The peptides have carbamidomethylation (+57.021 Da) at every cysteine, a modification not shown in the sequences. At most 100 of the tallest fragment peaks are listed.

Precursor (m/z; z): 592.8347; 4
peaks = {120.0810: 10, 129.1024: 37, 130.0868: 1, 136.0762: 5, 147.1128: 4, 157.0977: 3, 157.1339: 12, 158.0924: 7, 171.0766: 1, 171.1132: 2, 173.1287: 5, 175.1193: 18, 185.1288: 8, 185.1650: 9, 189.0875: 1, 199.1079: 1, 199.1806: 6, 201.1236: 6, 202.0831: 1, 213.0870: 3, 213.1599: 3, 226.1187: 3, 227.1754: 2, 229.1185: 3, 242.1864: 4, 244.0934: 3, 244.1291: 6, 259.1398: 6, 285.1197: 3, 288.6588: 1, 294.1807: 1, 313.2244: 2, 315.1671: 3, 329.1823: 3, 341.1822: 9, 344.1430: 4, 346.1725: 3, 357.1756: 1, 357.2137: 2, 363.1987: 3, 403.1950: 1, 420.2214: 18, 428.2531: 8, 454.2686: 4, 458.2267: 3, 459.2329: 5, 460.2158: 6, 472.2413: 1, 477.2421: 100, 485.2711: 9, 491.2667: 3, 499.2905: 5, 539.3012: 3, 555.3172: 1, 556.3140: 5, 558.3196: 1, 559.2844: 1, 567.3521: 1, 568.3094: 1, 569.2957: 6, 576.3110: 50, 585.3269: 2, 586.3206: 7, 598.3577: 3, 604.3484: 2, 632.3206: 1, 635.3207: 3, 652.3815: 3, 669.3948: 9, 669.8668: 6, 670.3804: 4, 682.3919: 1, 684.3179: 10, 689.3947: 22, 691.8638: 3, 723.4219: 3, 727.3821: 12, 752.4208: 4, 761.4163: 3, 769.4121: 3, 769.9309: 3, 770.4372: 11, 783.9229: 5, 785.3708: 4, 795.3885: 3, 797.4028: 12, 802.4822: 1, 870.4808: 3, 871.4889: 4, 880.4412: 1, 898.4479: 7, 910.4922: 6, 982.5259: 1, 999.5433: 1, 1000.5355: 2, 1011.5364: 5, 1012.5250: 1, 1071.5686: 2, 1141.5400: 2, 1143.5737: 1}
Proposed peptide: ALKDAGITPDKIDDILLVGGSTR
Match confidence: 99%
Elemental formula: C103H178N28O35
Calculated monoisotopic mass: 2367.3009 Da
Error: +3.7 ppm
Share of listed intensity explained: 74%
Source protein: Chaperone protein DnaK (dnaK, Q73Q16)
Protein positions: 317-339
Species: Treponema denticola
Neutral mass: 2367.310 Da
Fragment assignments: 477.2421: y5; 576.3110: y6; 129.1024: VG-CO internal; 689.3947: y7; 420.2214: y4; 175.1193: y1; 157.1339: a2; 727.3821: b14++; 770.4372: b8; 684.3179: PDKIDD internal; 669.3948: b7; 185.1650: LV-CO internal; 341.1822: PDK internal; 428.2531: b4; 185.1288: b2; 158.0924: y1-NH3; 199.1806: IL-CO internal; 460.2158: y5-NH3; 669.8668: b13++; 569.2957: PDKID internal; 201.1236: ID-CO internal; 259.1398: y2-NH3; 244.1291: KD internal; 556.3140: b6; 499.2905: b5; 783.9229: b15++; 459.2329: y5-H2O; 344.1430: IDD internal; 242.1864: LK internal; 454.2686: PDKI internal; 315.1671: KDA internal; 157.0977: VG internal; 229.1185: ID internal; 346.1725: y3-NH3; 213.0870: PD internal; 244.0934: DAG internal; 363.1987: y3; 213.1599: LV internal; 171.1132: GI internal; 357.2137: LKD internal; 227.1754: IL internal; 313.2244: b3; 288.6588: y6++; 472.2413: DKID internal; 403.1950: y4-NH3; 199.1079: TP internal; 189.0875: ST internal; 171.0766: ST-H2O internal; 357.1756: DAGI internal; 982.5259: b10; 559.2844: y6-NH3; 202.0831: GGS internal; 802.4822: y8

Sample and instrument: Sample from Treponema denticola ATCC 35405. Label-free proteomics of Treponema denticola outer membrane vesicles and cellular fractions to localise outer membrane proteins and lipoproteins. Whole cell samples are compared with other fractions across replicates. The sample: strain: ATCC 35405. Proteins were cut into peptides with trypsin. Fragmentation was carried out by HCD, with Q Exactive as the instrument.